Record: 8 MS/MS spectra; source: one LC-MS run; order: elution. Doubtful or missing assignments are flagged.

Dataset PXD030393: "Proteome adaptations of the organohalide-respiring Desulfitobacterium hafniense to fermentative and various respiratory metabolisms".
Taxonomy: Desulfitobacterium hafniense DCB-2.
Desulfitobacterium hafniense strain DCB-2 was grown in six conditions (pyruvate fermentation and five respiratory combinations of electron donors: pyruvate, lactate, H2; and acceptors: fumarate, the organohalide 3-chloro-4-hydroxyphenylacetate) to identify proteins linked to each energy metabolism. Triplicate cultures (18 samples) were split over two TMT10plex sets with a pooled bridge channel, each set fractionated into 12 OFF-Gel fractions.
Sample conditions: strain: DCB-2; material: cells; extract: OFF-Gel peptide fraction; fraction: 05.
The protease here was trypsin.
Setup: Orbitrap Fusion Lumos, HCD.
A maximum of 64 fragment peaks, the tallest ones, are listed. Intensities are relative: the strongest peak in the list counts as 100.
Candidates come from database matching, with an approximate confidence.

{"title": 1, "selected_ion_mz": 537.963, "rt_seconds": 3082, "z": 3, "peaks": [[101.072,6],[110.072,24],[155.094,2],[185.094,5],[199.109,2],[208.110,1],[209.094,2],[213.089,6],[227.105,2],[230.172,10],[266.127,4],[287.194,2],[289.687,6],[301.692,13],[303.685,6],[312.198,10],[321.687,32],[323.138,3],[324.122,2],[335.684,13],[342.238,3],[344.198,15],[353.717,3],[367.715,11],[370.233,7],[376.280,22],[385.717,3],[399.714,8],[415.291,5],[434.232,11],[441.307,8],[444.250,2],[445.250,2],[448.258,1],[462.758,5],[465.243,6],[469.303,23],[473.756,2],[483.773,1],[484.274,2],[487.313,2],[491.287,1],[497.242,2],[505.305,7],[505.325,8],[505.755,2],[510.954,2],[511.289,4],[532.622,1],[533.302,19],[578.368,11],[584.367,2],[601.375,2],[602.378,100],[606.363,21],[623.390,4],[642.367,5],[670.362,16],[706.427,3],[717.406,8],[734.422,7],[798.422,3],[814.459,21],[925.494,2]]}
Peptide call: [TMT6plex]-GM[Oxidation]VHQPDPEK[TMT6plex] (prob. 99%)
Fragment annotation:
y1: 376.280
y2: 505.325
y3: 602.378
y3++: 301.692
y4: 717.406
y5: 814.459
b1: 287.194
b2: 434.232
b3: 533.302
b4: 670.362
b4++: 335.684
b5: 798.422
b5++: 399.714
b7++: 505.755
y2-H2O: 487.313
y3-H2O: 584.367
y6-NH3: 925.494
y6-H2O++: 462.758
b2-CH4SO: 370.233
b3-CH4SO: 469.303
b4-CH4SO: 606.363
b5-CH4SO: 734.422
b7-NH3++: 497.242
a3: 505.305
a4: 642.367
int(PD-CO): 185.094
int(PE-CO): 199.109
int(PE-H2O): 209.094
int(PD): 213.089
int(PE): 227.105
int(HQ): 266.127
immonium Q: 101.072
immonium H: 110.072
tag ion: 230.172

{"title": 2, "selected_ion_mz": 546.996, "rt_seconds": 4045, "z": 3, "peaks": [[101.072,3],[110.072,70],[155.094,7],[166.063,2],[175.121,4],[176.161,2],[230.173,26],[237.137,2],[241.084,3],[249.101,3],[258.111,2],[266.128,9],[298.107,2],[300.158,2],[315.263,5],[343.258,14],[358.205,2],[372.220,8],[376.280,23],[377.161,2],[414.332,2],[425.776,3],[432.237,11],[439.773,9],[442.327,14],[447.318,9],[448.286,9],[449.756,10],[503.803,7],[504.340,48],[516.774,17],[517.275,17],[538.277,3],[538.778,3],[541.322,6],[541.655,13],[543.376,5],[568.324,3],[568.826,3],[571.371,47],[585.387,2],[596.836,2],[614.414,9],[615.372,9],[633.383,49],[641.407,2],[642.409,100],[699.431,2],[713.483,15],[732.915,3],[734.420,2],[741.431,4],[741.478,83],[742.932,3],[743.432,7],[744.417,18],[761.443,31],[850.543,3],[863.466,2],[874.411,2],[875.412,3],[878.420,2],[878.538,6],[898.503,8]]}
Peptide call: [TMT6plex]-LVEAVHQEGAK[TMT6plex] (prob. 99%)
Fragment annotation:
y1: 376.280
y2: 447.318
y3: 504.340
y4: 633.383
y5: 761.443
y6: 898.503
y6++: 449.756
b1: 343.258
b2: 442.327
b3: 571.371
b4: 642.409
b5: 741.478
b6: 878.538
b6++: 439.773
b7++: 503.803
b8++: 568.324
b9++: 596.836
y4-H2O: 615.372
y5-H2O: 743.432
y5-NH3: 744.417
y5-H2O++: 372.220
a1: 315.263
a2: 414.332
a3: 543.376
a4: 614.414
a5: 713.483
a6: 850.543
parent-NH3+++: 541.322
int(VH): 237.137
int(QE): 258.111
int(HQ): 266.128
int(VEA): 300.158
immonium Q: 101.072
immonium H: 110.072
tag ion: 230.173
b8++ M+1: 568.826

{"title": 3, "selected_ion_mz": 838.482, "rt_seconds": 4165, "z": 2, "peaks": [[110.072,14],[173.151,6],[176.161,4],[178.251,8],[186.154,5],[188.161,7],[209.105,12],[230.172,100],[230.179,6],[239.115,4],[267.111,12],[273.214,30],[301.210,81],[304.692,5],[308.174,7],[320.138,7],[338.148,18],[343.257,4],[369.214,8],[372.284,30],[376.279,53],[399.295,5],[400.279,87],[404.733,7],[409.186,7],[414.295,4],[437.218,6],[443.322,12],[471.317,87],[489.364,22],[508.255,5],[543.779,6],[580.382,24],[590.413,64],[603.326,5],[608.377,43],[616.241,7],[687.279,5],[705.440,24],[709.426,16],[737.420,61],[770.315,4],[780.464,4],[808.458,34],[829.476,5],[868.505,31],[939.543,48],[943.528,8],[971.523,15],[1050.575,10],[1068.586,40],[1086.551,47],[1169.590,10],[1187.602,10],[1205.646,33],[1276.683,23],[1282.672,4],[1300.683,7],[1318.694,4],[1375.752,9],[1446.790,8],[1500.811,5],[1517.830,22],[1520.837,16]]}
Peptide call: [TMT6plex]-AVAHEAYDTLK[TMT6plex] (prob. 99%)
Fragment annotation:
y1: 376.279
y2: 489.364
y3: 590.413
y4: 705.440
y5: 868.505
y6: 939.543
y7: 1068.586
y8: 1205.646
y8++: 603.326
y9: 1276.683
y10: 1375.752
b1: 301.210
b2: 400.279
b3: 471.317
b4: 608.377
b5: 737.420
b5++: 369.214
b6: 808.458
b6++: 404.733
b7: 971.523
b8: 1086.551
b8++: 543.779
b9: 1187.602
b10: 1300.683
y7-H2O: 1050.575
b9-H2O: 1169.590
b10-H2O: 1282.672
a1: 273.214
a2: 372.284
a3: 443.322
a4: 580.382
a5: 709.426
a6: 780.464
a7: 943.528
parent-H2O++: 829.476
int(AH): 209.105
int(HE-CO): 239.115
int(HE): 267.111
int(VAH): 308.174
int(AHE-H2O): 320.138
int(AHE): 338.148
int(AHEA): 409.186
int(VAHE): 437.218
immonium H: 110.072
tag ion: 230.172

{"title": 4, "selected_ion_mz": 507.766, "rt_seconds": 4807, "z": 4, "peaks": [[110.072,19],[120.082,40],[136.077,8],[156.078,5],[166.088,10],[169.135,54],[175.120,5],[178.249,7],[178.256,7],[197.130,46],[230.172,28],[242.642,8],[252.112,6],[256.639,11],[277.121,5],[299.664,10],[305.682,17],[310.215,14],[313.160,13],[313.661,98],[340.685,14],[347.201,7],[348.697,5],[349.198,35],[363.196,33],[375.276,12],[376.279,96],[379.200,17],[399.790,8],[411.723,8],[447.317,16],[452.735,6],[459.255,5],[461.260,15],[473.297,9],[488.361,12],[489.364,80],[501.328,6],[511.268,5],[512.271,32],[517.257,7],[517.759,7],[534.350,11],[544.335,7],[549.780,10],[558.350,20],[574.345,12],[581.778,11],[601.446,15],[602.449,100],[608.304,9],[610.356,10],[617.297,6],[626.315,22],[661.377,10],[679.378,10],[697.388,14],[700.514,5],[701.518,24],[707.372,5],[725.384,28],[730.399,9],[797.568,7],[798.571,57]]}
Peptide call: [TMT6plex]-SVGHM[Oxidation]FEEAFNSAK[TMT6plex] (prob. 99%)
Fragment annotation:
y1: 376.279
y2: 447.317
y3: 534.350
b3: 473.297
b4: 610.356
b4++: 305.682
b5++: 379.200
b6++: 452.735
b7++: 517.257
b8++: 581.778
b9++: 617.297
immonium H: 110.072
immonium F: 120.082
tag ion: 230.172
b7++ M+1: 517.759

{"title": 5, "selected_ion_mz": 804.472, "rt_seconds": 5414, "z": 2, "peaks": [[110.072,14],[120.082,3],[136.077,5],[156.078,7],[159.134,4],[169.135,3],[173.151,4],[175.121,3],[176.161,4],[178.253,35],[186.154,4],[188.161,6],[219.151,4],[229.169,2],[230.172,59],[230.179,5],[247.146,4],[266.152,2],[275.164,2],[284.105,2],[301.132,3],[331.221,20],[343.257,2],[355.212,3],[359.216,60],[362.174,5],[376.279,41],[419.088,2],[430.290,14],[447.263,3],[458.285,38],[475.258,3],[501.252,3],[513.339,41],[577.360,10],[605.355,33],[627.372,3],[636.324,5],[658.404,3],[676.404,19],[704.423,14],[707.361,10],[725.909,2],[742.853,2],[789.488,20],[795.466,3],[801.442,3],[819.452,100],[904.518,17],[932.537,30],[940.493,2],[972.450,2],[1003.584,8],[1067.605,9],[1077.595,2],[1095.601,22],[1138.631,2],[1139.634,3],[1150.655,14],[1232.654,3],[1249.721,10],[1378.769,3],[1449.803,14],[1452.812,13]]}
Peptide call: [TMT6plex]-EVFVDLYHK[TMT6plex] (prob. 99%)
Fragment annotation:
y1: 376.279
y2: 513.339
y3: 676.404
y4: 789.488
y5: 904.518
y6: 1003.584
y7: 1150.655
y8: 1249.721
b1: 359.216
b2: 458.285
b3: 605.355
b4: 704.423
b5: 819.452
b6: 932.537
b7: 1095.601
b8: 1232.654
b5-H2O: 801.442
b7-H2O: 1077.595
a1: 331.221
a2: 430.290
a3: 577.360
a7: 1067.605
parent-H2O++: 795.466
int(VF-CO): 219.151
int(VF): 247.146
int(YH): 301.132
int(FVD): 362.174
int(FVDL): 475.258
immonium H: 110.072
immonium F: 120.082
immonium Y: 136.077
tag ion: 230.172

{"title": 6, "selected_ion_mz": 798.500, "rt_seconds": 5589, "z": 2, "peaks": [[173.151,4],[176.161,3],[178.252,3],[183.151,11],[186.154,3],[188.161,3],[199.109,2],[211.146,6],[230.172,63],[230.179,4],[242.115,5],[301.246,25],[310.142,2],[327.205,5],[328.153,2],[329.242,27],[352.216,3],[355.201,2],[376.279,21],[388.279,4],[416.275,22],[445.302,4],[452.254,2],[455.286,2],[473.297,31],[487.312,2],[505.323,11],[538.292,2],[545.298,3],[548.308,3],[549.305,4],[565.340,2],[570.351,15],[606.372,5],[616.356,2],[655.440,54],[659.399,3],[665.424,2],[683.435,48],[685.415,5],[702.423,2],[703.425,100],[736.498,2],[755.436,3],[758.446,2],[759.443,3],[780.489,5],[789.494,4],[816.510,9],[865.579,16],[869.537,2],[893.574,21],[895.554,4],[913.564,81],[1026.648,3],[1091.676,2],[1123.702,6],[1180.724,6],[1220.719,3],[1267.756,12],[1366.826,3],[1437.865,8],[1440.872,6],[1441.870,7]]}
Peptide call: [TMT6plex]-VSGPIPLPTEK[TMT6plex] (prob. 99%)
Fragment annotation:
y1: 376.279
y2: 505.323
y3: 606.372
y4: 703.425
y5: 816.510
y6: 913.564
y7: 1026.648
y8: 1123.702
y9: 1180.724
y10: 1267.756
b1: 329.242
b2: 416.275
b3: 473.297
b4: 570.351
b5: 683.435
b6: 780.489
b7: 893.574
b9: 1091.676
b10: 1220.719
y2-H2O: 487.312
y4-H2O: 685.415
y6-H2O: 895.554
b3-H2O: 455.286
b5-H2O: 665.424
a1: 301.246
a2: 388.279
a3: 445.302
a5: 655.440
a7: 865.579
parent-H2O++: 789.494
int(PI-CO): 183.151
int(PT): 199.109
int(PI): 211.146
int(SGP): 242.115
int(PTE-H2O): 310.142
int(PTE): 328.153
int(SGPI): 355.201
int(PLPTE): 538.292
tag ion: 230.172

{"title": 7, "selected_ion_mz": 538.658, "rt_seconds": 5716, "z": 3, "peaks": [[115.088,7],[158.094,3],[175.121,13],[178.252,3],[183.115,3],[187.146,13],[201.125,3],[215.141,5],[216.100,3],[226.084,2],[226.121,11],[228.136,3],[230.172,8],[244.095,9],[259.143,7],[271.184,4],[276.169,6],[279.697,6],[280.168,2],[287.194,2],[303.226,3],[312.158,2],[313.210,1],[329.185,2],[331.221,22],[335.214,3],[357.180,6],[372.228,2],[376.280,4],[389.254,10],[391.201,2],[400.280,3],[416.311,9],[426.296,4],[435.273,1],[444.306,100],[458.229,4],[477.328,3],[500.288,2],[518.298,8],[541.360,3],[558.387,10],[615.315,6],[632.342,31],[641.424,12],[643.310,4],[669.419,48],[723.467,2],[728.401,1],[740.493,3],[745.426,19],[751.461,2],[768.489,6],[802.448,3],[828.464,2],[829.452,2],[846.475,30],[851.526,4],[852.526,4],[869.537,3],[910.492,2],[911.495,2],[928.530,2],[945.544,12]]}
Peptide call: [TMT6plex]-TLPQVTLNEITR (prob. 99%)
Fragment annotation:
y1: 175.121
y2: 276.169
y3: 389.254
y4: 518.298
y5: 632.342
y6: 745.426
y7: 846.475
y8: 945.544
b1: 331.221
b2: 444.306
b3: 541.360
b4: 669.419
b5: 768.489
b6: 869.537
y1-NH3: 158.094
y2-NH3: 259.143
y3-NH3: 372.228
y4-H2O: 500.288
y5-NH3: 615.315
y6-NH3: 728.401
y7-H2O: 828.464
y7-NH3: 829.452
b2-H2O: 426.296
b5-NH3: 751.461
b6-H2O: 851.526
a1: 303.226
a2: 416.311
a4: 641.424
a5: 740.493
int(VT-H2O): 183.115
int(TL-CO): 187.146
int(VT): 201.125
int(TL): 215.141
int(NE-CO): 216.100
int(NE-H2O): 226.084
int(PQ): 226.121
int(QV): 228.136
int(NE): 244.095
int(QVT): 329.185
int(LNE): 357.180
int(TLNE): 458.229
tag ion: 230.172
b6-H2O M+1: 852.526

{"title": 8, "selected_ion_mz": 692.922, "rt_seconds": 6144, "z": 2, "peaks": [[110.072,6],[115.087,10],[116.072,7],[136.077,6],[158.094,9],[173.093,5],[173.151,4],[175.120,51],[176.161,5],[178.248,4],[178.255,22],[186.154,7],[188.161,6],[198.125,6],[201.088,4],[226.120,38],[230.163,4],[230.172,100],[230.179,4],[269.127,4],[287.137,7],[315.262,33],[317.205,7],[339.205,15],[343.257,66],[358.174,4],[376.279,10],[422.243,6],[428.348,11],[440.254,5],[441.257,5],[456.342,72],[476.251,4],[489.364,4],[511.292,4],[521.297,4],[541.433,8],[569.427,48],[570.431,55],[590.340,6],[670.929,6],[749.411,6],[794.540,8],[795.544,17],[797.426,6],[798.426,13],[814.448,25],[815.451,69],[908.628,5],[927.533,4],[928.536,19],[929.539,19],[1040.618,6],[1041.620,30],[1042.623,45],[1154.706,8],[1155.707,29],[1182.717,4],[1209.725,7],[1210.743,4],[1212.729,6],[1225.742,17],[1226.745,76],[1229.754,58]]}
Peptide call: [TMT6plex]-SFGVEFLK[TMT6plex] (prob. 50%)
Fragment annotation:
y1: 376.279
y2: 489.364
b1: 317.205
b3: 521.297
b5: 749.411
tag ion: 230.172